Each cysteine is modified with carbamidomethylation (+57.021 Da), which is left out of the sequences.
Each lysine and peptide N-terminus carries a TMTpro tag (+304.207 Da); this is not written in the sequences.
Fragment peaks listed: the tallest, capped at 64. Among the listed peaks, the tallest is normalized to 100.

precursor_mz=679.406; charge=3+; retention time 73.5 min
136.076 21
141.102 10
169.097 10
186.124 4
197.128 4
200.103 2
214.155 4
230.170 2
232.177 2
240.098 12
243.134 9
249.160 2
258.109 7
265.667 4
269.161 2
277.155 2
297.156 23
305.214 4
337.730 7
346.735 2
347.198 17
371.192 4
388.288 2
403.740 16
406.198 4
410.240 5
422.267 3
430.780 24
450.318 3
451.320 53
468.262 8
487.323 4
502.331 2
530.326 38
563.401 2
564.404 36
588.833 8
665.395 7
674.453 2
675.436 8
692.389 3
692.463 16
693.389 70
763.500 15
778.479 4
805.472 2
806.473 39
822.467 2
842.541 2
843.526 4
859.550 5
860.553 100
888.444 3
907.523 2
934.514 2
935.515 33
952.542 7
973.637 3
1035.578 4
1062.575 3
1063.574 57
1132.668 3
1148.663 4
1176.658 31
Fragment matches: {"y1 +K": 451.320, "y2 +L": 564.404, "y3 +Q": 692.463, "y3(2+)": 346.735, "y4 +A": 763.500, "y5 +P": 860.553, "y5(2+)": 430.780, "y6 +L": 973.637, "y6(2+)": 487.323, "b2 +PQ": 530.326, "b3 +Y": 693.389, "b4 +L": 806.473, "b5 +E": 935.515, "b6 +Q": 1063.574, "b7 +L": 1176.658, "y3-H2O": 674.453, "y3-NH3": 675.436, "y5-NH3": 843.526, "y5-NH3(2+)": 422.267, "a2": 502.331, "a3": 665.395, "a4": 778.479, "a5": 907.523, "a6": 1035.578, "a7": 1148.663, "internal-PA-CO": 141.102, "internal-PA": 169.097, "internal-AQ": 200.103, "internal-EQ-H2O": 240.098, "internal-LE": 243.134, "internal-YL-CO": 249.160, "internal-EQ": 258.109, "internal-YL": 277.155, "internal-PAQ": 297.156, "internal-LEQ": 371.192, "internal-YLE": 406.198, "internal-QLPA": 410.240, "imm Y": 136.076, "intact tag": 305.214}
Top hit: PQYLEQLPAQLK, 99%
Modified residues: only the fixed ones
Elemental formula: C82[13C]14H156N18[15N]4O25
Calculated mass: 2035.1963 Da
Intensity explained: 85%
Bond coverage: 10 of 11
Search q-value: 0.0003
Taxon: Mus musculus
Observed mass: 2035.196 Da
Order taken from the database: P1-Q2

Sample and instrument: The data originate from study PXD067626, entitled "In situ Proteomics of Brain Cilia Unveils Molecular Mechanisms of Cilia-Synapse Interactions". Organism(s): Mus musculus. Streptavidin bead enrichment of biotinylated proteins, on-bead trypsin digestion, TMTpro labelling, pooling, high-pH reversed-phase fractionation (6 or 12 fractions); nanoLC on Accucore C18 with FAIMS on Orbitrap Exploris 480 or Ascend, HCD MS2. Experimental condition: extract: streptavidin-enriched biotinylated proteins; fraction: fraction 7. Digest: trypsin. The fragments were produced by HCD.